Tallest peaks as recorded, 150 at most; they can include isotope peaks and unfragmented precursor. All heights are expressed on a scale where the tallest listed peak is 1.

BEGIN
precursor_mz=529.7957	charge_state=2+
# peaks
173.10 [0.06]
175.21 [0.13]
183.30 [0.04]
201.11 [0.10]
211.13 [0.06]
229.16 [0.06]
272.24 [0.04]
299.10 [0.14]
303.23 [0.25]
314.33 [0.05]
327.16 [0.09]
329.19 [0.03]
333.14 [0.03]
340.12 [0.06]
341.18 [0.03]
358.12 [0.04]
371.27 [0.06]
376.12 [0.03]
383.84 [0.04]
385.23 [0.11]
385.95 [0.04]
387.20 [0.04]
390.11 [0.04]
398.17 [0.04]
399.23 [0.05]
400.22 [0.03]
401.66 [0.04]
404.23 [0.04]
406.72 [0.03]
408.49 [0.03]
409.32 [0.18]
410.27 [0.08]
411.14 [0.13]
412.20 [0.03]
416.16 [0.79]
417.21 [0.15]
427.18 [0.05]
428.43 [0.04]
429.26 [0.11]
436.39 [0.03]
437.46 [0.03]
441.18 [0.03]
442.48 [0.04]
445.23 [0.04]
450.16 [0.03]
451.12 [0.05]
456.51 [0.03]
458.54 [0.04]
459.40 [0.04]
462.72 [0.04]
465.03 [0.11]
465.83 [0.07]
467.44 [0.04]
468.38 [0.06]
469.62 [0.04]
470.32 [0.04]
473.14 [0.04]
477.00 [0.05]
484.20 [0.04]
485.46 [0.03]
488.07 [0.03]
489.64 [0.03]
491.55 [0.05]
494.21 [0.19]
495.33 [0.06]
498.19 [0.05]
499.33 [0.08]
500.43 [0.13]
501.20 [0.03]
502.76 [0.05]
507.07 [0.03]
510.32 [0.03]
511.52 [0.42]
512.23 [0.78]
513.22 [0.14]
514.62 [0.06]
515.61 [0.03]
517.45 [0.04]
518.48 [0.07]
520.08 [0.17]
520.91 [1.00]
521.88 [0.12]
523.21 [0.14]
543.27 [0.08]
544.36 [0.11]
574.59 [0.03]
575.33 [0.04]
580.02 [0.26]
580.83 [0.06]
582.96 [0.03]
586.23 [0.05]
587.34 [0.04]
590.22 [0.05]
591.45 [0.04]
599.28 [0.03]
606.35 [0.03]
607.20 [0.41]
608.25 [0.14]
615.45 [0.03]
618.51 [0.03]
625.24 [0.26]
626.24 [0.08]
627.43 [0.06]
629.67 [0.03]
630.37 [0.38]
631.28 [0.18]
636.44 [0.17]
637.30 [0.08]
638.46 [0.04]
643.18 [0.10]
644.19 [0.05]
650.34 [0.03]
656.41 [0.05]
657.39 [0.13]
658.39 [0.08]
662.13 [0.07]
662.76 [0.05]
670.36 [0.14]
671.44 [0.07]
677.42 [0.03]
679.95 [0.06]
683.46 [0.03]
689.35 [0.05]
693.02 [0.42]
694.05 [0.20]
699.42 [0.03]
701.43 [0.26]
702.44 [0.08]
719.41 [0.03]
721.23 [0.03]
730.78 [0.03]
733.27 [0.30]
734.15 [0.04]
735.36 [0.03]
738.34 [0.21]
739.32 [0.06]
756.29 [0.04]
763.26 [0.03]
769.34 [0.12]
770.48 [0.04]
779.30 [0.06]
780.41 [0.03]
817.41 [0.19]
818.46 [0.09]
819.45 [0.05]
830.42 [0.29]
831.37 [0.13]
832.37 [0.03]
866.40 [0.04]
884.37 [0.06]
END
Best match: EVEATILQR
Probability correct: 99%
PTMs: none; Calculated monoisotopic mass: 1057.5768 Da; Precursor error: +0.1 ppm; Protein: Lipoxygenase (KP509_04G085300, A0A8T2V210); Protein's organism: Ceratopteris richardii; Precursor neutral mass: 1057.577 Da
Interpreted peaks:
* 520.91 = prec-H2O++
* 416.16 = y3
* 512.23 = b5-H2O
* 630.37 = y5
* 830.42 = y7
* 625.24 = b6-H2O
* 701.43 = y6
* 303.23 = y2
* 738.34 = b7-H2O
* 631.28 = y5 M+1
* 417.21 = y3 M+1
* 513.22 = b5-H2O M+1
* 831.37 = y7 M+1
* 411.14 = b4-H2O
* 175.21 = y1
* 429.26 = b4
* 643.18 = b6
* 201.11 = a2
* 626.24 = b6-H2O M+1
* 702.44 = y6 M+1
* 340.12 = b3-H2O
* 229.16 = b2
* 211.13 = b2-H2O
* 739.32 = b7-H2O M+1
* 884.37 = b8
* 644.19 = b6 M+1
* 866.40 = b8-H2O
* 358.12 = b3
* 412.20 = b4-H2O M+1

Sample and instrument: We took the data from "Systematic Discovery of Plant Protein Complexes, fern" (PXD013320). The sample under study is from Ceratopteris richardii. The peptides come from proteins digested with trypsin. Measured on Orbitrap Fusion. Expect fragment mass errors of up to 0.5 m/z.